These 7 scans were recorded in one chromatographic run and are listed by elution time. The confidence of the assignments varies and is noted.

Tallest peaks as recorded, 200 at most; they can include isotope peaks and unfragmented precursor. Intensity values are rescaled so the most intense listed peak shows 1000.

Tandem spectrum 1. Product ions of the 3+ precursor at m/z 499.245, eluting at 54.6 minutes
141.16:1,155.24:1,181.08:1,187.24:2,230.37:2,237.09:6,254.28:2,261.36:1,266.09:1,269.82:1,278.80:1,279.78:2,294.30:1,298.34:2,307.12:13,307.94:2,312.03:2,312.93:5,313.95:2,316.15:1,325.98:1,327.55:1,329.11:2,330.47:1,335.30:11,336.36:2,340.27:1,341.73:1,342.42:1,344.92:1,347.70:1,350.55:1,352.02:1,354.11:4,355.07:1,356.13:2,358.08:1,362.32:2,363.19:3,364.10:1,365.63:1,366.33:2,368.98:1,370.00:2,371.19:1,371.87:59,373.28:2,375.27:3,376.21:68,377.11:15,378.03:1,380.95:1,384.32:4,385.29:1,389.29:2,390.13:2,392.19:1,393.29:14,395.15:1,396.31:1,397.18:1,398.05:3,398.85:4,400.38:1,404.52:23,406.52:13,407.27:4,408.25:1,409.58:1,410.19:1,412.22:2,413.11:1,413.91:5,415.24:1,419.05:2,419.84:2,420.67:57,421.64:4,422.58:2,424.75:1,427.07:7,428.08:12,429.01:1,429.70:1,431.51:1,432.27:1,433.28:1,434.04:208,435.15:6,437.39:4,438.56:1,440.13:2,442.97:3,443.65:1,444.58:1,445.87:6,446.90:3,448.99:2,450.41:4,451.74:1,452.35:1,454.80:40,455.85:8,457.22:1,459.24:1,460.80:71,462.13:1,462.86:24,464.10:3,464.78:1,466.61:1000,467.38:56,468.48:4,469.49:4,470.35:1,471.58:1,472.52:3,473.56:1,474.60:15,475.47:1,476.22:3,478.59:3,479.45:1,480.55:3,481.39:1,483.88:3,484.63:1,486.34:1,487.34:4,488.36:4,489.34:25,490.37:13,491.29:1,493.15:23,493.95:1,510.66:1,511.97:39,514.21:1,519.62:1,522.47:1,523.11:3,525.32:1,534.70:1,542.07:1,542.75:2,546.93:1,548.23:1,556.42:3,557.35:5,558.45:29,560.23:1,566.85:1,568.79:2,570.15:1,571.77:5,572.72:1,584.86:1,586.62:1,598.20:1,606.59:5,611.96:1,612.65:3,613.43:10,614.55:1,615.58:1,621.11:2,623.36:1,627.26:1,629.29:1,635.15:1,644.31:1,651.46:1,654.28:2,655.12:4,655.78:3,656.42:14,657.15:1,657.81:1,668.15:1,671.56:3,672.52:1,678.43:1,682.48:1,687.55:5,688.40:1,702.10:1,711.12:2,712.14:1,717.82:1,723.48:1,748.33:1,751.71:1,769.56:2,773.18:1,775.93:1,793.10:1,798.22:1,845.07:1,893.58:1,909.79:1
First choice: not identified
Measured neutral mass: 1494.713 Da

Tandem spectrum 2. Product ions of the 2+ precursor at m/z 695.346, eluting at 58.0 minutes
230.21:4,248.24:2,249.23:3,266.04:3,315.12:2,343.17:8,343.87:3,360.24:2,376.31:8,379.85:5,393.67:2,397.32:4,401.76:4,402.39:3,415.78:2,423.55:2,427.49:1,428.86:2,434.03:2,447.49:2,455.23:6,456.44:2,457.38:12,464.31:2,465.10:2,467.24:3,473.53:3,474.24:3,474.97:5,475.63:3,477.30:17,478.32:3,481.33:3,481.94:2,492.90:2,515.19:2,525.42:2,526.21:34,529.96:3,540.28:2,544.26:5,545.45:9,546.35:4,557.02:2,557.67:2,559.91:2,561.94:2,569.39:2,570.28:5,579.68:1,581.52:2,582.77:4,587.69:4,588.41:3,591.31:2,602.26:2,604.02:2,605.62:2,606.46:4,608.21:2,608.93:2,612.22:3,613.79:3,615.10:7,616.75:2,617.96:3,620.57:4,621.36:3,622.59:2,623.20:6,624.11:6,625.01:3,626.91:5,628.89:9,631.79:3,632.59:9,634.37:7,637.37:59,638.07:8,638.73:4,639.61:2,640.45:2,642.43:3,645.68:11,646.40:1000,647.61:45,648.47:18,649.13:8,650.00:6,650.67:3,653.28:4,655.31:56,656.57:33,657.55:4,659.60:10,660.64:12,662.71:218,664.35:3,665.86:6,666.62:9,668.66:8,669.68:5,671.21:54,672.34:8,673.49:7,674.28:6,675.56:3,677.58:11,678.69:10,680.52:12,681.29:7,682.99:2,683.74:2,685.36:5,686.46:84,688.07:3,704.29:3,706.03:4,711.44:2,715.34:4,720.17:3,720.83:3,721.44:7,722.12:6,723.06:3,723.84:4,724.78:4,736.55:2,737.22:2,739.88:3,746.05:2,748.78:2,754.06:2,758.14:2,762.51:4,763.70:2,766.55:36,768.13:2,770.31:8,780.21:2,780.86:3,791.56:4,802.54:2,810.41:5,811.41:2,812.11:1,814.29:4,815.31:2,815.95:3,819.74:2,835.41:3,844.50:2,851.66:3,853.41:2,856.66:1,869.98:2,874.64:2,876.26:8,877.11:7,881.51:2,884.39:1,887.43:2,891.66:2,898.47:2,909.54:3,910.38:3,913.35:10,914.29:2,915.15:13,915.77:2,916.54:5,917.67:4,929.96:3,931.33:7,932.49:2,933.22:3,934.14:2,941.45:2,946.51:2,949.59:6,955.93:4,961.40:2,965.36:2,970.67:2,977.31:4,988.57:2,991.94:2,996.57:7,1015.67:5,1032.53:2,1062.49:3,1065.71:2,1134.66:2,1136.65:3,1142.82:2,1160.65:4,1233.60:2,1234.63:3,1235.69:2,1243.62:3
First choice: (tmt)-LNS(ph)C(cam)ETK(tmt) - 0.45
Measured neutral mass: 1388.677 Da
Peak assignments: 646.40: precursor-H3PO4++; 766.55: y4+; 526.21: b3-H3PO4+

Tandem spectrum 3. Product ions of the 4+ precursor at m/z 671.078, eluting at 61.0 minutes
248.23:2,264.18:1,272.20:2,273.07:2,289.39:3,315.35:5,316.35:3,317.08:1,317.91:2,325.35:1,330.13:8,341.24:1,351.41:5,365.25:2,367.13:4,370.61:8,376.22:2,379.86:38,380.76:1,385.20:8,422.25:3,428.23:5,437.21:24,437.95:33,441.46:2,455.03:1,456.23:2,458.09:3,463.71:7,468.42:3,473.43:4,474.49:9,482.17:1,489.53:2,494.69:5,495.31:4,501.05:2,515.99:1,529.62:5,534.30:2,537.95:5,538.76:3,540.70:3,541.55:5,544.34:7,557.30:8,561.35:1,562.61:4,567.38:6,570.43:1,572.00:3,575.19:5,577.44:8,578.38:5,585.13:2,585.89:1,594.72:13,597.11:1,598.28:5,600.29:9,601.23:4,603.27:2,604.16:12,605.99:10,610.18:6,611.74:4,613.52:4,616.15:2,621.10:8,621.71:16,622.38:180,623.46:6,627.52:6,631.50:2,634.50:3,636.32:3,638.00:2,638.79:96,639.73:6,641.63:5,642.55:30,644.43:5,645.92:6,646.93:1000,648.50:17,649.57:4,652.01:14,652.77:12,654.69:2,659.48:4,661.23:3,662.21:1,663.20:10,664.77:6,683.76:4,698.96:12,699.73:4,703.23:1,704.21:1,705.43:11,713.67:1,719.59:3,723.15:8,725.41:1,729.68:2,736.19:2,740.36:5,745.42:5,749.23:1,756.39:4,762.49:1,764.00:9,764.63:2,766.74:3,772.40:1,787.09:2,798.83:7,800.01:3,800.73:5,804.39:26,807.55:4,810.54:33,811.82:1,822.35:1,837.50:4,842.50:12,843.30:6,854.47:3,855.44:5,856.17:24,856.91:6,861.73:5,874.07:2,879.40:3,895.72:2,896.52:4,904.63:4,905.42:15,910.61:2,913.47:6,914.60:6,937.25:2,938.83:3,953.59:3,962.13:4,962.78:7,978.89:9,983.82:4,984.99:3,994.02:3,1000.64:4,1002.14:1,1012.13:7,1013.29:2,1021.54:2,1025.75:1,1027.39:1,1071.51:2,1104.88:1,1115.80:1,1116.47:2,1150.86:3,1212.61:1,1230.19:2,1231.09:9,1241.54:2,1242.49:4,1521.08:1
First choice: (tmt)-SSSFSEEK(tmt)GES(ph)DDEK(tmt)PR - 0.40 / (tmt)-SSSFS(ph)EEK(tmt)GESDDEK(tmt)PR - 0.15 / (tmt)-SSS(ph)FSEEK(tmt)GESDDEK(tmt)PR - 0.05 / (tmt)-SS(ph)SFSEEK(tmt)GESDDEK(tmt)PR - 0.05
Too few site-determining ions to place the modification firmly.
Measured neutral mass: 2680.283 Da
Peak assignments, assuming the first: 646.93: precursor-H3PO4++++; 622.38: y9-H3PO4++; 379.86: y4++; 642.55: y8++; 804.39: b15+++; 856.17: b12-H3PO4++; 437.21: y5++

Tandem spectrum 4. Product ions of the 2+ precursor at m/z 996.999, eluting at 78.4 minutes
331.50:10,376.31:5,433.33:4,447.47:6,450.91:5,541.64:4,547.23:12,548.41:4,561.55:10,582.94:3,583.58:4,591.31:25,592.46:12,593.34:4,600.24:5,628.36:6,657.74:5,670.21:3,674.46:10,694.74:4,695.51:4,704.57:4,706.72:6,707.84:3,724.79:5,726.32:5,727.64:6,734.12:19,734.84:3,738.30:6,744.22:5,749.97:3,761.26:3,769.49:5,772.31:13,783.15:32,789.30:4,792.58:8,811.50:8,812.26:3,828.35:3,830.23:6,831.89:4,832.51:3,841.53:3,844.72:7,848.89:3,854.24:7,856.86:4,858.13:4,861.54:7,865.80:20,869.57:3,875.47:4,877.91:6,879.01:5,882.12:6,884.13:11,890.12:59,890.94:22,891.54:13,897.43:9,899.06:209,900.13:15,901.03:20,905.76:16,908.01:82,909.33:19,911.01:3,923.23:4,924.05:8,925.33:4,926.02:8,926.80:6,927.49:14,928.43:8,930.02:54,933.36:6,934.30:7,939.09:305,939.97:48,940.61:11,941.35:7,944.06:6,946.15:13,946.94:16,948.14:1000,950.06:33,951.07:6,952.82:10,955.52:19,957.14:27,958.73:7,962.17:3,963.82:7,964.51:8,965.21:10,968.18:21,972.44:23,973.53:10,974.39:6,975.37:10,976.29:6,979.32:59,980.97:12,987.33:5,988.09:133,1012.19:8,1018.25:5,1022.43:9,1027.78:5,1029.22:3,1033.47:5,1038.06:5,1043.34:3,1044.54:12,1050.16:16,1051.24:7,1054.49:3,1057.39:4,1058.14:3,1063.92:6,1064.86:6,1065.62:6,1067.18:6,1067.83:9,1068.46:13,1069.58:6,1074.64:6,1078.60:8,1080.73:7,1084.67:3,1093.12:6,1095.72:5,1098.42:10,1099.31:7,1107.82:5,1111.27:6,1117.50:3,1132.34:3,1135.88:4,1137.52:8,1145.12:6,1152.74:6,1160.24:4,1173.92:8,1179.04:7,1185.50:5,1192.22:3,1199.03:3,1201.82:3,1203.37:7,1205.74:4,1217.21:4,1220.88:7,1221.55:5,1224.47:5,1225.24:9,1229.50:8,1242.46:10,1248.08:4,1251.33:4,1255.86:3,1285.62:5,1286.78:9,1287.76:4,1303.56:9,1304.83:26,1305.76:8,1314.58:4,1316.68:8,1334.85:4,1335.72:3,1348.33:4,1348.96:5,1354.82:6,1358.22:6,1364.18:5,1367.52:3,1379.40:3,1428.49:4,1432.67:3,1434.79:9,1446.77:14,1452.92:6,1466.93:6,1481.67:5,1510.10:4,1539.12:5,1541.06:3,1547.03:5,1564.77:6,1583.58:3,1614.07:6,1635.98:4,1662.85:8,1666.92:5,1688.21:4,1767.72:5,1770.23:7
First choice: (tmt)-TPLS(ph)NSRS(ph)SLNAK(tmt) - 0.20 / (tmt)-TPLS(ph)NSRSS(ph)LNAK(tmt) - 0.20 / (tmt)-TPLS(ph)NS(ph)RSSLNAK(tmt) - 0.10 / (tmt)-TPLSNS(ph)RSS(ph)LNAK(tmt) - 0.10
Too few site-determining ions to place the modification firmly.
Measured neutral mass: 1991.983 Da
Peak assignments, assuming the first: 948.14: precursor-H3PO4++; 988.09: precursor-H2O++; 783.15: y12-H3PO4++

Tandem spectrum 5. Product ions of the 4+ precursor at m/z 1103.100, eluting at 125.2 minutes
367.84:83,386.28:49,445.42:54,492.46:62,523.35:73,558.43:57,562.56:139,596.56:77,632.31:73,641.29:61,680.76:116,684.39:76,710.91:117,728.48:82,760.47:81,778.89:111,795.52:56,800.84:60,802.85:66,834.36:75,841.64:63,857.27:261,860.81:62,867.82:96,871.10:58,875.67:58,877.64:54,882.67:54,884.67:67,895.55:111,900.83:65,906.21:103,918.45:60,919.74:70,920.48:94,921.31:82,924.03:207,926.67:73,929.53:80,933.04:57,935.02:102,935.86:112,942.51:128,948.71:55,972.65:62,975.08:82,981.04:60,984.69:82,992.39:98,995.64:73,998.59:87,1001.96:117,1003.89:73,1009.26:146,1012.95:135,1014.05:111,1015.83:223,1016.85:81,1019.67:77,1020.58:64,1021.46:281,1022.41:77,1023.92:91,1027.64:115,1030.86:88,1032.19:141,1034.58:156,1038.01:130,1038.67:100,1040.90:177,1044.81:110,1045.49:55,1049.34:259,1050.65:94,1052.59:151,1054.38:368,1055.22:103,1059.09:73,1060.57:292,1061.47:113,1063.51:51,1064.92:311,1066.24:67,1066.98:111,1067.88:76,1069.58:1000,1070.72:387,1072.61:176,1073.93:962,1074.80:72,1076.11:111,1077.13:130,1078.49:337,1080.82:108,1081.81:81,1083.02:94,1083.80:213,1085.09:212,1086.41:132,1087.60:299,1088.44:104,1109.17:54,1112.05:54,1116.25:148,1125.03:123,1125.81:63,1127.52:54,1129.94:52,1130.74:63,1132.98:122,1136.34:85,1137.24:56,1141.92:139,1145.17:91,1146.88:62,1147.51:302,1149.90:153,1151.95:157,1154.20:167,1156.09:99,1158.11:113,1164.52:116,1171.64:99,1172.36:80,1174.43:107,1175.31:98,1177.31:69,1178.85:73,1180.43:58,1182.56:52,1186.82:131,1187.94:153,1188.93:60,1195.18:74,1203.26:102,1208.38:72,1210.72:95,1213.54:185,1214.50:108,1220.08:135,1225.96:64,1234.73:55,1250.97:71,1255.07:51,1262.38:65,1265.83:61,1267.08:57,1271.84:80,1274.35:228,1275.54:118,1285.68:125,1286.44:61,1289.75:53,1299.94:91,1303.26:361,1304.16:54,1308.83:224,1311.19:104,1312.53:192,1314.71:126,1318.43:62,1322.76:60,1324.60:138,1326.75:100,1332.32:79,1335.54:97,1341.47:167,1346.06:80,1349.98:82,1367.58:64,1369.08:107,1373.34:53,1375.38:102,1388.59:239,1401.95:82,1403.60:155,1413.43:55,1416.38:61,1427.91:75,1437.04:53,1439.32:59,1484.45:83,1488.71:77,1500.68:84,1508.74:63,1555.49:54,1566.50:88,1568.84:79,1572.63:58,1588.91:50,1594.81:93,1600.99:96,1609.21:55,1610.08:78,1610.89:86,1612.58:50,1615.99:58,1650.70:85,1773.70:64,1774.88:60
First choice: none found
Measured neutral mass: 4408.371 Da

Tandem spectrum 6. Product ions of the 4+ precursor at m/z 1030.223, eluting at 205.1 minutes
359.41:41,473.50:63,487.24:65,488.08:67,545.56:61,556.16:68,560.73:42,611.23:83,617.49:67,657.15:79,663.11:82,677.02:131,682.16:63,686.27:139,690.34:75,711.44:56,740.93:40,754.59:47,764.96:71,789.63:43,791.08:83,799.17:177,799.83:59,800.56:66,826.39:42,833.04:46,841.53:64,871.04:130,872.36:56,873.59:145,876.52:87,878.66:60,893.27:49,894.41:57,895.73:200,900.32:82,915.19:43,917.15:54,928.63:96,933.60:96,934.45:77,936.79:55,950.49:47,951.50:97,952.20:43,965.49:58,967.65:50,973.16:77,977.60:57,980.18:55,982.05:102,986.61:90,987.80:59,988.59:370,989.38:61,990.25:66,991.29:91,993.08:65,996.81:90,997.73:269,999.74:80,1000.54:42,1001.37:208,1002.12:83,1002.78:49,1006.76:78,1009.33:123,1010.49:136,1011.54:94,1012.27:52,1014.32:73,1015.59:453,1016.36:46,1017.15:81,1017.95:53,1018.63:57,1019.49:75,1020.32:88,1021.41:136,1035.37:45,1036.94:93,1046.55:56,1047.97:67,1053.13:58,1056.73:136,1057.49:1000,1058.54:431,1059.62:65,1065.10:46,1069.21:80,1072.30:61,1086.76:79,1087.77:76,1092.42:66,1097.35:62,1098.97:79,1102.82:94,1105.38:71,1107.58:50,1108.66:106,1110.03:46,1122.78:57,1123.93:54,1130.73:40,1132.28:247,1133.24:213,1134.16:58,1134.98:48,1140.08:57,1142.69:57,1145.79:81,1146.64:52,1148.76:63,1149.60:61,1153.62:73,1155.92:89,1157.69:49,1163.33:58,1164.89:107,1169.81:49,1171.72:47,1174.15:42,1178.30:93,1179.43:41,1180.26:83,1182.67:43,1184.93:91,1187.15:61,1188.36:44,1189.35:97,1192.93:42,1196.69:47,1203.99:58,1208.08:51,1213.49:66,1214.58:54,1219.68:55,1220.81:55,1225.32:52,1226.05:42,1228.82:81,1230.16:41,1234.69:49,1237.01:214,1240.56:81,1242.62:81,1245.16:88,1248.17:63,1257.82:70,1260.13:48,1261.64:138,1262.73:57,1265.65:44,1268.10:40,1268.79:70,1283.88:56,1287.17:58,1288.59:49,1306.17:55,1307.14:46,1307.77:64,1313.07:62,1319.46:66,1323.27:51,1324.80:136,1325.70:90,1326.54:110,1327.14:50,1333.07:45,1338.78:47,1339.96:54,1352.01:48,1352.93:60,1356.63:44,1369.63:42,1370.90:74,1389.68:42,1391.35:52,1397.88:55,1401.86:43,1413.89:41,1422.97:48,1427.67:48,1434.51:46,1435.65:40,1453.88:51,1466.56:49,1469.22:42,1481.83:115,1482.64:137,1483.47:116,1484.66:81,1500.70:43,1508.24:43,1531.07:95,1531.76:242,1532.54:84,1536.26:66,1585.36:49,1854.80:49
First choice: no confident match
Measured neutral mass: 4116.863 Da

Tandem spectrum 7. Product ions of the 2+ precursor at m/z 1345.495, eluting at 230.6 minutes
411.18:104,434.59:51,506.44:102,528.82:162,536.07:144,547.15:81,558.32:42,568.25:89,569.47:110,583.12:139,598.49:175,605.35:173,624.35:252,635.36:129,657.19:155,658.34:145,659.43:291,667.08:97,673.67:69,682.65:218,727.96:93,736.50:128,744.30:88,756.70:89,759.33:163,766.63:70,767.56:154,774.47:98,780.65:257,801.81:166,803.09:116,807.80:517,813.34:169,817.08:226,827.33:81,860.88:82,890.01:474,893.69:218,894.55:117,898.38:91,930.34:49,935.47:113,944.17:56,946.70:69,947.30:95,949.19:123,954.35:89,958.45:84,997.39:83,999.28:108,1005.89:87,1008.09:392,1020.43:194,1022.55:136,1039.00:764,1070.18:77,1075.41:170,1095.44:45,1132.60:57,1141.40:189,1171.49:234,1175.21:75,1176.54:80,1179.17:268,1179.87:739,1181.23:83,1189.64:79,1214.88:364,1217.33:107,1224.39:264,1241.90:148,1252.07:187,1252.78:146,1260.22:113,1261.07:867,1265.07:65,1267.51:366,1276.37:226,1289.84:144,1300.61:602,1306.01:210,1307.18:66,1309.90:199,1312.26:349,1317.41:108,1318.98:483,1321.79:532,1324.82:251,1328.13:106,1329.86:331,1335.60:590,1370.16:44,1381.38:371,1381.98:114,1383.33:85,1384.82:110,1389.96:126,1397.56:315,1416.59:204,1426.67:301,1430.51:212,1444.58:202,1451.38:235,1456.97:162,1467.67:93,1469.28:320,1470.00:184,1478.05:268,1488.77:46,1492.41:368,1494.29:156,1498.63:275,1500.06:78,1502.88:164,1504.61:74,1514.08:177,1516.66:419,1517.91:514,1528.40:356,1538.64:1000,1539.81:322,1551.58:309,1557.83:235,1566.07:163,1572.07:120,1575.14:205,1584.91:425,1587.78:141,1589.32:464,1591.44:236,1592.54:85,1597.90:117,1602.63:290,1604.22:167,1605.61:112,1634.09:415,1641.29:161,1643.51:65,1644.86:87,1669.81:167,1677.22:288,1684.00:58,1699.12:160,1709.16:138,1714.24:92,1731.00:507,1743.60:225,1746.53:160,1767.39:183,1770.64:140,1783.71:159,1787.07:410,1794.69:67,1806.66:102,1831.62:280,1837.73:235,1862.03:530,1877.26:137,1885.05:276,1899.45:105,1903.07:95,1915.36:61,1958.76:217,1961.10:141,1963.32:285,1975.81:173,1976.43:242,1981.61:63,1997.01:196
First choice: unknown
Measured neutral mass: 2688.975 Da

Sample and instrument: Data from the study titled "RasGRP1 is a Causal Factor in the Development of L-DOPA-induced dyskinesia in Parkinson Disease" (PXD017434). The sample material stems from Mus musculus. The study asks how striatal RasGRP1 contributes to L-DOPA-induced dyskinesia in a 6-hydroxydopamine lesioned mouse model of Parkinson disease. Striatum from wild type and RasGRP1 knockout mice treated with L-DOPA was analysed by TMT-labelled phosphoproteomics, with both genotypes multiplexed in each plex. Recorded for this sample: material: striatum; treatment: L-DOPA; extract: phosphopeptide enrichment (Fe-NTA). The proteins had been digested by trypsin. Data were collected with CID fragmentation on Orbitrap Fusion. Low-resolution MS/MS; allow 0.5 m/z on fragment masses.